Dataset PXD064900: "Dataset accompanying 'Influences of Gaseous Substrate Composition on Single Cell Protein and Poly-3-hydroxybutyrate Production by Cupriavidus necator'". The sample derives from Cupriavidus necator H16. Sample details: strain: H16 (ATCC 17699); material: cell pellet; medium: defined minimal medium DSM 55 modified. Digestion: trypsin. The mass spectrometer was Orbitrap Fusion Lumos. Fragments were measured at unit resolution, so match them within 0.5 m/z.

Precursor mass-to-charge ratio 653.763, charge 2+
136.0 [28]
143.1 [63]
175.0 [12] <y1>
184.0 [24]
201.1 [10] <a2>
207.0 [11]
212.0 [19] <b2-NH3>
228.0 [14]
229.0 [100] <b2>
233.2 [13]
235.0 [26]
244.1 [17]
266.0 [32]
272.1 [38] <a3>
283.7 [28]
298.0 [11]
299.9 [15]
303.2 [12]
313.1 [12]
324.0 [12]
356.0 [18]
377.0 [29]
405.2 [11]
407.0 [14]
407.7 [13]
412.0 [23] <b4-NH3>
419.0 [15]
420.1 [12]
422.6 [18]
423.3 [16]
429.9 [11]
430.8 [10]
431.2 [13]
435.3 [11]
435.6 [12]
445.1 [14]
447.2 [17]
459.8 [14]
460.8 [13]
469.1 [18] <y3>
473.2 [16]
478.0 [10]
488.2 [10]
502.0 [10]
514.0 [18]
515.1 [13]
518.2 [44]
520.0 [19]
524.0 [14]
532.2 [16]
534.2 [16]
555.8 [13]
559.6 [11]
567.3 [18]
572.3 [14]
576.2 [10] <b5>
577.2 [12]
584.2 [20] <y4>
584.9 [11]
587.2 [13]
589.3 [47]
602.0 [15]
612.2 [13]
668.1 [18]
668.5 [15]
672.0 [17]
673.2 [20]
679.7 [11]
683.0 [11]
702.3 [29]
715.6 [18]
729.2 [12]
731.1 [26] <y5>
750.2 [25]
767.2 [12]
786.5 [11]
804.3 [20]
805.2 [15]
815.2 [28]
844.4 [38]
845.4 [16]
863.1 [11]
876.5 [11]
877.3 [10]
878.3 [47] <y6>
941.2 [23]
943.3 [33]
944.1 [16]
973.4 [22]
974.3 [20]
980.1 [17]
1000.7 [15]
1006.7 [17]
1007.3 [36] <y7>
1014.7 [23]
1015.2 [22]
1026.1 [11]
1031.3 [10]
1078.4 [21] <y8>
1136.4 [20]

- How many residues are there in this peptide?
  10 residues in total.

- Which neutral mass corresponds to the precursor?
  By the relation M = (m/z − 1.00728) × 2, M is 1305.511 Da.

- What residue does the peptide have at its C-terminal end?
  R, arginine.

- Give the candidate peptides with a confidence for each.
  NNAEFFDM[Oxidation]M[Oxidation]R 99%

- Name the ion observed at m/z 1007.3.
  That's y7 at m/z 1007.3, in other words the last 7 residues (EFFDMMR), charge 1+.

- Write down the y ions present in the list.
  y1, y3, y4, y5, y6, y7 and y8.